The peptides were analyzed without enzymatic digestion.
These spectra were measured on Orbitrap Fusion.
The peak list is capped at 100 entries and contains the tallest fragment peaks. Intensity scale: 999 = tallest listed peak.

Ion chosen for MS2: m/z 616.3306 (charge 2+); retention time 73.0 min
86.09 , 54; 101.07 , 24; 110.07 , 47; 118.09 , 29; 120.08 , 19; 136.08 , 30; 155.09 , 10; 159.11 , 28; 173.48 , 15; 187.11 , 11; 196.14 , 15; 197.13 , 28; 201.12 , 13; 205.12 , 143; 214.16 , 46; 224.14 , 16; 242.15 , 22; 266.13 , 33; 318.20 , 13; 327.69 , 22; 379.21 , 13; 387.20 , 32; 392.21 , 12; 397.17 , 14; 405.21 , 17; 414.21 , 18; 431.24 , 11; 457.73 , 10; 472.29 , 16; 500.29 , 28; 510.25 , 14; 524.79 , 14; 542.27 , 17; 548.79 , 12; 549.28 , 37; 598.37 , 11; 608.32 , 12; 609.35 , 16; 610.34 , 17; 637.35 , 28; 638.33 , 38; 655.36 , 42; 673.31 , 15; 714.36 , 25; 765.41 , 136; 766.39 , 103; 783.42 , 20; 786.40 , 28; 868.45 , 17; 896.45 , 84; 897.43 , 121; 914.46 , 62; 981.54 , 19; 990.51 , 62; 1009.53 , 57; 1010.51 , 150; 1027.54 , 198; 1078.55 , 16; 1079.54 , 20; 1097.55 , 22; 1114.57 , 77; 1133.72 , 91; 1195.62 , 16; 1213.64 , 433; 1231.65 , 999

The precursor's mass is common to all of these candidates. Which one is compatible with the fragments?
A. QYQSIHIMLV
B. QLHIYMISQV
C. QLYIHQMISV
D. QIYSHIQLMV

C fits best.

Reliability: high
Peak annotations: y1 = 118.09 | y2 = 205.12 | y3 = 318.20 | y6 = 714.36 | y8 = 990.51 | b2 = 242.15 | b3 = 405.21 | b5 = 655.36 | b6 = 783.42 | b6²⁺ = 392.21 | b7 = 914.46 | b7²⁺ = 457.73 | b8 = 1027.54 | b9 = 1114.57 | y2-H2O = 187.11 | b2-H2O = 224.14 | b3-H2O = 387.20 | b4-H2O = 500.29 | b5-H2O = 637.35 | b5-NH3 = 638.33 | b6-H2O = 765.41 | b6-NH3 = 766.39 | b7-H2O = 896.45 | b7-NH3 = 897.43 | b8-H2O = 1009.53 | b8-NH3 = 1010.51 | b9-NH3 = 1097.55 | b9-H2O²⁺ = 548.79 | b9-NH3²⁺ = 549.28 | a1 = 101.07 | a2 = 214.16 | precursor = 1231.65 | internal IS = 201.12 | internal HQ = 266.13 | internal IHQ = 379.21 | internal HQM = 397.17 | internal YIH = 414.21 | internal IHQM = 510.25 | internal YIHQ = 542.27 | Imm-L/I = 86.09 | Imm-H = 110.07 | Imm-Y = 136.08